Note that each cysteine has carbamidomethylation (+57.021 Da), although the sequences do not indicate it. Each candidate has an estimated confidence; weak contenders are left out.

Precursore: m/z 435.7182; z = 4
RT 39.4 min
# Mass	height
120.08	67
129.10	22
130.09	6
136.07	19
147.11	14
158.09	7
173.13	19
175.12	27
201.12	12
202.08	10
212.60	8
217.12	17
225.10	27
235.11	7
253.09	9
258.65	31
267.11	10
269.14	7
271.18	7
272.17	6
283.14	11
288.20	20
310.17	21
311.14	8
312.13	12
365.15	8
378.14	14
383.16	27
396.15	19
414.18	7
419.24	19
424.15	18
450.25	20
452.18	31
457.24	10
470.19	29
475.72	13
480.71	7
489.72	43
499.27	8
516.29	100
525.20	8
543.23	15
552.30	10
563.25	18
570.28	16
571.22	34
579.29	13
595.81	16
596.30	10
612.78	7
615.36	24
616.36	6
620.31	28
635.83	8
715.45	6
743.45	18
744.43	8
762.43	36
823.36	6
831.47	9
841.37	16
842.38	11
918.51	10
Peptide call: HSSASLEEHFVPMLR
P(correct): 99%
Could also be: none in contention
Molecular formula: C76H118N22O23S | Calculated monoisotopic mass: 1738.8461 Da | Explained intensity: 65% | Bonds covered: 12 of 14 | Protein's organism: Caenorhabditis elegans
Peaks accounted for: {"120.08": "imm F", "158.09": "y1-NH3", "173.13": "int(SL-CO)", "175.12": "y1", "201.12": "int(SL)", "225.10": "b2", "258.65": "y4^2", "267.11": "int(EH)", "271.18": "y2-NH3", "283.14": "b6-H2O^2", "288.20": "y2", "312.13": "b3", "365.15": "b4-H2O", "378.14": "int(EEH-H2O)", "383.16": "b4", "396.15": "int(EEH)", "419.24": "y3", "450.25": "y7^2", "452.18": "b5-H2O", "470.19": "b5", "480.71": "b9-H2O^2", "489.72": "b9^2", "499.27": "y4-NH3", "516.29": "y4", "563.25": "b10^2", "570.28": "y9-H2O^2", "579.29": "y9^2", "612.78": "b11^2", "615.36": "y5", "635.83": "y10^2", "762.43": "y6", "823.36": "b8-H2O", "841.37": "b8"}

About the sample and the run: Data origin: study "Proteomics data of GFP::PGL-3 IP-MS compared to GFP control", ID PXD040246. The sample under study is from Caenorhabditis elegans. Experimental condition: material: embryos; treatment: heat stress (26 °C); extract: GFP-Trap immunoprecipitation. The digest was prepared with trypsin. Which instrument and fragmentation? Orbitrap Exploris 480 and HCD.